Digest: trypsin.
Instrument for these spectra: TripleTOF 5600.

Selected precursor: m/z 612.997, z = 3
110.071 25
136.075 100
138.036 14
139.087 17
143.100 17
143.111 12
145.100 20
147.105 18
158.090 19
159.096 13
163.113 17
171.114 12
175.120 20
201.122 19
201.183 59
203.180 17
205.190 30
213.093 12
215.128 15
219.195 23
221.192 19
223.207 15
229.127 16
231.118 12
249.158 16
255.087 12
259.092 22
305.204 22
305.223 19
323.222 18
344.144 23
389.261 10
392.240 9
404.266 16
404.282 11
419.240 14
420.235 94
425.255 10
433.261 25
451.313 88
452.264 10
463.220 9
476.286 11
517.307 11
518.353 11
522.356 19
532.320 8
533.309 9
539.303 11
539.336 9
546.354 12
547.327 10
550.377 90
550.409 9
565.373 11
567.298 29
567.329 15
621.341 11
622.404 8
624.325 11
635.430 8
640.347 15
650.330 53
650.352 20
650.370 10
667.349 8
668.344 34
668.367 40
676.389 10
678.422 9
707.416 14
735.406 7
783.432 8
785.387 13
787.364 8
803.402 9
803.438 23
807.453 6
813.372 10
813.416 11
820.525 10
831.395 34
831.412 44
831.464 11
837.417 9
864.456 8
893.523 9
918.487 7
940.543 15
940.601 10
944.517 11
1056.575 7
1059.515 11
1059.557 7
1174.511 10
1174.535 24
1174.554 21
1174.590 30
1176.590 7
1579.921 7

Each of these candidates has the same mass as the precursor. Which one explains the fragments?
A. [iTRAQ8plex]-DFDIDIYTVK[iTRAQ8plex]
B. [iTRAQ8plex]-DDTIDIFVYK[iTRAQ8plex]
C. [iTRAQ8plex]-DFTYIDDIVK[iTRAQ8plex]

Candidate C, [iTRAQ8plex]-DFTYIDDIVK[iTRAQ8plex]. Matches (b and y ions) = 4 for A, 3 for B and 10 for C.

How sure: high
Identified fragments: 451.313 is y(1) | 550.377 is y(2) | 893.523 is y(5) | 420.235 is b(1) | 567.298 is b(2) | 668.344 is b(3) | 831.412 is b(4) | 944.517 is b(5) | 1059.515 is b(6) | 1174.554 is b(7) | 650.352 is b(3)-H2O | 813.416 is b(4)-H2O | 392.240 is a(1) | 539.303 is a(2) | 640.347 is a(3) | 344.144 is int IDD | 136.075 is Y immonium | 305.204 is intact tag